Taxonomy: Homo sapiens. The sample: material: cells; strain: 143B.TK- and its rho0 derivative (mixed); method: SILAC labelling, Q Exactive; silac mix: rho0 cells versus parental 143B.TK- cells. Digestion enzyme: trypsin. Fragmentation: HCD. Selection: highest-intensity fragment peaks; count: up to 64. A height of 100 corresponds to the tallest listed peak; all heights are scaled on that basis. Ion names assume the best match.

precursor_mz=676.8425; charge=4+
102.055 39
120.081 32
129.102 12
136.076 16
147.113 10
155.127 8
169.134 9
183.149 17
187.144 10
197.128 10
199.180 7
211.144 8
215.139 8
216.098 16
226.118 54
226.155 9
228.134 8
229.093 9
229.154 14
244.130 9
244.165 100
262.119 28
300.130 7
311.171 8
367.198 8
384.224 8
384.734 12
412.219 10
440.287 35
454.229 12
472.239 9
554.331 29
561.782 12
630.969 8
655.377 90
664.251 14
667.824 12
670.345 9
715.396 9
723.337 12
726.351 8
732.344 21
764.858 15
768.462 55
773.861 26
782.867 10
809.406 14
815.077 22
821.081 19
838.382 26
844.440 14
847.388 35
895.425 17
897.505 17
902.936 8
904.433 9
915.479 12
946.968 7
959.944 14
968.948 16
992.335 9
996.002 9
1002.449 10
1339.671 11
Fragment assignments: {"147.113": "y1+ +K", "244.165": "y2+ +P", "440.287": "y4+ +PV", "554.331": "y5+ +N", "655.377": "y6+ +T", "768.462": "y7+ +I", "384.734": "y7++", "897.505": "y8+ +E", "1339.671": "y12+", "670.345": "y12++", "946.968": "y17++", "821.081": "y23+++", "244.130": "b3+ +GSV", "904.433": "b18++", "968.948": "b19++ +E", "129.102": "y1-H2O+", "226.155": "y2-H2O+", "226.118": "b3-H2O+", "895.425": "b18-H2O++", "959.944": "b19-H2O++", "169.134": "VP-CO internal", "183.149": "PL-CO internal", "187.144": "IT-CO internal", "197.128": "VP internal", "211.144": "PL internal", "215.139": "IT internal", "216.098": "TN internal", "311.171": "NPV internal", "367.198": "PPAT internal", "412.219": "TNPV internal", "472.239": "PLSSS internal", "102.055": "imm E", "120.081": "imm F"}
Likeliest peptide: GSVPLSSSPPATHFPDETEITNPVPK
Confidence: very likely
PTMs: none | Theoretical neutral mass: 2703.3392 Da | Precursor error: +0.6 ppm | Share of listed intensity explained: 63% | Protein: DNA topoisomerase 2-alpha (TOP2A, P11388) | Residues the ladder does not order: G1-V3, P4-P9, P10-F14, P15-T18, P23-V24